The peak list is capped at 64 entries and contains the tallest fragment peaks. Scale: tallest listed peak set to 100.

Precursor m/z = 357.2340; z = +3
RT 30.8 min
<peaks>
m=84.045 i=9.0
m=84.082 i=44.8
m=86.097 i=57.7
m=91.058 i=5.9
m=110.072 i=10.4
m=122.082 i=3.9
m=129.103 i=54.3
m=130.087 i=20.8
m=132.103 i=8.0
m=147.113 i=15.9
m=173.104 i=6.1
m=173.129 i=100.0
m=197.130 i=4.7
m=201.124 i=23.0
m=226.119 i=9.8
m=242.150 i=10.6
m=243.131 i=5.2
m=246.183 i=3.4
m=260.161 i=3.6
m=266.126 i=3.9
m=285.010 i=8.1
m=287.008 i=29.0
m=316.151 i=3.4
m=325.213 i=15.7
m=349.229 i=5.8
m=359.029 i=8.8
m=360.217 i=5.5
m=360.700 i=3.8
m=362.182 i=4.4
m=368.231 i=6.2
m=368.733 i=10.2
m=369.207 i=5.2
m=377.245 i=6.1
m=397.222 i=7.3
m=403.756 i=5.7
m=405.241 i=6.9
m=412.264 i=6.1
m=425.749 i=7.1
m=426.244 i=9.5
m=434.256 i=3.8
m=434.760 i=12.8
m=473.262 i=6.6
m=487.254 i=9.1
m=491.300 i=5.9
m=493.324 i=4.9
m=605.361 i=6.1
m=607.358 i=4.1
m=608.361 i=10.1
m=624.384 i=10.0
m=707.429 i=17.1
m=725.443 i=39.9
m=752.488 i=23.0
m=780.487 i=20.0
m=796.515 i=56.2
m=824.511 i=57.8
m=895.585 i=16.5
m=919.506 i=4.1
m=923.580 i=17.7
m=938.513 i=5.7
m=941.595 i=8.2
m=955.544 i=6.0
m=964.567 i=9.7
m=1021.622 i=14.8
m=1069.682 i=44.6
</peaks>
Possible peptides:
  RRTPITVVK | 98%
Modified residues: none
Elemental formula: C47H88N16O12
Mass error: +3.2 ppm
Intensity explained: 57%
Bonds covered: 3 of 8
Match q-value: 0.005
Precursor neutral mass: 1068.680 Da
Residues the ladder does not order: R1-T6
Annotated peaks: y1 at 147.113 | y2 at 246.183 | y3(2+) at 173.129 | b6 at 725.443 | b7 at 824.511 | b8 at 923.580 | y1-H2O at 129.103 | y1-NH3 at 130.087 | b6-H2O at 707.429 | b7-H2O(2+) at 403.756 | a7 at 796.515 | a8 at 895.585 | p at 1069.682 | imm K-NH3 at 84.082 | imm L/I at 86.097

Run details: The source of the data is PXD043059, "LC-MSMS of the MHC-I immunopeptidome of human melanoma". Sample: Homo sapiens. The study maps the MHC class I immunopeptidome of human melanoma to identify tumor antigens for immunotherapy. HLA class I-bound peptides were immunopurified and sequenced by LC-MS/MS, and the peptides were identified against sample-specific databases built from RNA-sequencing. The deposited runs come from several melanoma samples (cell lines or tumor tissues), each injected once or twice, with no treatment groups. The sample: extract: MHC class I immunoprecipitated peptides. A protease was not used on the sample before the peptides were measured. MS instrument: orbitrap.